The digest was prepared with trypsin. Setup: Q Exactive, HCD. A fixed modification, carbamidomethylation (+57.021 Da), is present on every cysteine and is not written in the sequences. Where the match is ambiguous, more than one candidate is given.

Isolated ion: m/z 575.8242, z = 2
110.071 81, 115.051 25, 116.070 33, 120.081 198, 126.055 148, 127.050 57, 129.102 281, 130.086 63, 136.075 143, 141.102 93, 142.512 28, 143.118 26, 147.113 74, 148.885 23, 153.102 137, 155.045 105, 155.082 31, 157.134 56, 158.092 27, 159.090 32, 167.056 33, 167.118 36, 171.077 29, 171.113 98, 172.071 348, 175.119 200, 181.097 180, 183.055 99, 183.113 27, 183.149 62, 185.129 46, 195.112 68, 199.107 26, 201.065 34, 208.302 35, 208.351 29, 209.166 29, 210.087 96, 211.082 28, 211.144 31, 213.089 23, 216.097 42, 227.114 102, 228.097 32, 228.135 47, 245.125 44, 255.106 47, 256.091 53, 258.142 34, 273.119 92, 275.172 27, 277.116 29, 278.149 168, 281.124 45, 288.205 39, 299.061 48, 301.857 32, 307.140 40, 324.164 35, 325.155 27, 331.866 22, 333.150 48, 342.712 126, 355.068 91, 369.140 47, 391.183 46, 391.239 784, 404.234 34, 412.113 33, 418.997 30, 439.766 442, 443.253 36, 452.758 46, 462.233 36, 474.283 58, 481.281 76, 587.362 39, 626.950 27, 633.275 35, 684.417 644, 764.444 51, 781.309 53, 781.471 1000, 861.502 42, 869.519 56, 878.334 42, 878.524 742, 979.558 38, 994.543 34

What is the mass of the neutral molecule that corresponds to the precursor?
1149.634 Da, i.e. (m/z − 1.00728) × 2.

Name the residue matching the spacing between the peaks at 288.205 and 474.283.
That is a gap of 186.078, so it matches tryptophan (W) (residue mass 186.079).

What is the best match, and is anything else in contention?
GNTPPPLWIR (99%)

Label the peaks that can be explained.
155.045 [b2-NH3]; 158.092 [y1-NH3]; 159.090 [Imm-W]; 167.118 [internal PP-CO]; 171.113 [internal TP-CO]; 172.071 [b2]; 175.119 [y1]; 181.097 [internal TP-H2O]; 183.149 [internal PL-CO]; 195.112 [internal PP]; 199.107 [internal TP]; 211.144 [internal PL]; 216.097 [internal NT]; 245.125 [a3]; 255.106 [b3-H2O]; 256.091 [b3-NH3]; 273.119 [b3]; 288.205 [y2]; 342.712 [y5 2+]; 391.239 [y6 2+]; 439.766 [y7 2+]; 474.283 [y3]; 481.281 [y8-H2O 2+]; 587.362 [y4]; 684.417 [y5]; 764.444 [y6-NH3]; 781.471 [y6]; 861.502 [y7-NH3]; 878.524 [y7]

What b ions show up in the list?
b2 and b3.

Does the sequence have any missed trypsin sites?
Missed sites: 0.